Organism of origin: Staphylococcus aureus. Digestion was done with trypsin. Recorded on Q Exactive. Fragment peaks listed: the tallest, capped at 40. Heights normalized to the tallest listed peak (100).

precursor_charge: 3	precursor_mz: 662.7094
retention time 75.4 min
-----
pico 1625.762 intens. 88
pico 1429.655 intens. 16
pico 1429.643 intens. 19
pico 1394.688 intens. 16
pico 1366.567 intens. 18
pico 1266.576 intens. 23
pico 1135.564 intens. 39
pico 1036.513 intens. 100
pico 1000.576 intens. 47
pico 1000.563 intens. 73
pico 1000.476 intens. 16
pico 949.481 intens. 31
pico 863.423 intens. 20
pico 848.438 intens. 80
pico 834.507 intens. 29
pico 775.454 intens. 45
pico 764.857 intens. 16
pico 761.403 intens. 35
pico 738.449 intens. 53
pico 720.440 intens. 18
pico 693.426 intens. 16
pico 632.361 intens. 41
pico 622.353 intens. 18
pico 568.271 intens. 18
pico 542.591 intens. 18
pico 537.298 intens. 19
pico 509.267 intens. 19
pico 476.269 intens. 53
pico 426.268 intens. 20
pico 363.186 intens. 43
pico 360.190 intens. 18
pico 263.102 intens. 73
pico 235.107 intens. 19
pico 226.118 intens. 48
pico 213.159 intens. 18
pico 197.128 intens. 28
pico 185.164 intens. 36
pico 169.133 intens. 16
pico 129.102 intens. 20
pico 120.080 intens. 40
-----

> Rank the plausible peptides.
VLNGLGIALVSTSEGVITDK
Match probability: 99%

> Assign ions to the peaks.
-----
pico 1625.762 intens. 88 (unknown)
pico 1429.655 intens. 16 (unknown)
pico 1429.643 intens. 19 (unknown)
pico 1394.688 intens. 16 (unknown)
pico 1366.567 intens. 18 (unknown)
pico 1266.576 intens. 23 (unknown)
pico 1135.564 intens. 39 (unknown)
pico 1036.513 intens. 100 (y10)
pico 1000.576 intens. 47 (unknown)
pico 1000.563 intens. 73 (unknown)
pico 1000.476 intens. 16 (unknown)
pico 949.481 intens. 31 (y9)
pico 863.423 intens. 20 (unknown)
pico 848.438 intens. 80 (y8)
pico 834.507 intens. 29 (b9-NH3)
pico 775.454 intens. 45 (unknown)
pico 764.857 intens. 16 (unknown)
pico 761.403 intens. 35 (y7)
pico 738.449 intens. 53 (b8)
pico 720.440 intens. 18 (b8-H2O)
pico 693.426 intens. 16 (unknown)
pico 632.361 intens. 41 (y6)
pico 622.353 intens. 18 (unknown)
pico 568.271 intens. 18 (unknown)
pico 542.591 intens. 18 (unknown)
pico 537.298 intens. 19 (b6-NH3)
pico 509.267 intens. 19 (unknown)
pico 476.269 intens. 53 (y4)
pico 426.268 intens. 20 (unknown)
pico 363.186 intens. 43 (y3)
pico 360.190 intens. 18 (unknown)
pico 263.102 intens. 73 (unknown)
pico 235.107 intens. 19 (unknown)
pico 226.118 intens. 48 (unknown)
pico 213.159 intens. 18 (b2)
pico 197.128 intens. 28 (unknown)
pico 185.164 intens. 36 (a2)
pico 169.133 intens. 16 (unknown)
pico 129.102 intens. 20 (y1-H2O)
pico 120.080 intens. 40 (unknown)
-----

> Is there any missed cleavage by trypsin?
No, none.